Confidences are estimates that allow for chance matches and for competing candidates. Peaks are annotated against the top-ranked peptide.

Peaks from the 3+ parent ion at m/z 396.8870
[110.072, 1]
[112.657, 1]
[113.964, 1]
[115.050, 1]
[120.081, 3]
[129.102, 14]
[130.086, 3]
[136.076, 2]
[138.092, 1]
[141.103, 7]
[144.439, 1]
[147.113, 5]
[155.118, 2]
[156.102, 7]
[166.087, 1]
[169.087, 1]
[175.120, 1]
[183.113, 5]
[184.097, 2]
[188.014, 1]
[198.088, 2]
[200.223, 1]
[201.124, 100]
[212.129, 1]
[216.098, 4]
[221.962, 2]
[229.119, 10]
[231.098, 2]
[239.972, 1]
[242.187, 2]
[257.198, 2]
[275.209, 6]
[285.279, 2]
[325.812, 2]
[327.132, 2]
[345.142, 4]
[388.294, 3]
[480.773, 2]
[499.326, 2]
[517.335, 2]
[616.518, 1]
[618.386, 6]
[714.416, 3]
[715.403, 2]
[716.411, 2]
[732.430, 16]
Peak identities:
y1 147.11
y2 275.21
y3 388.29
y4 517.34
y5 618.39
y6 732.43
y8^2 480.77
b2 229.12
y1-18 129.10
y1-17 130.09
y2-18 257.20
y4-18 499.33
y6-18 714.42
y6-17 715.40
a2 201.12
int. NT-18 198.09
int. NT 216.10
int. TE 231.10
int. LK 242.19
int. NTE-18 327.13
int. NTE 345.14
ID: DIDINTELKK
Estimated confidence: 0.99
Also possible: none
Molecular formula: C51H89N13O19; Calculated monoisotopic mass: 1187.6398 Da; Precursor mass error: -0.5 ppm; Share of listed intensity explained: 78%; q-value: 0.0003; From protein: Importin alpha re-exporter, putative (PBANKA_0833600, A0A509AJH6); Organism: Plasmodium berghei; Residues the ladder does not order: D1-I2, D3-I4

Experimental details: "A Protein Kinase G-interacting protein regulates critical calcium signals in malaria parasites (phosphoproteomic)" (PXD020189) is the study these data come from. Taxon: Plasmodium berghei ANKA. The sample: strain: ANKA. The digest was prepared with trypsin. Tandem mass spectra were obtained on Orbitrap Fusion Lumos.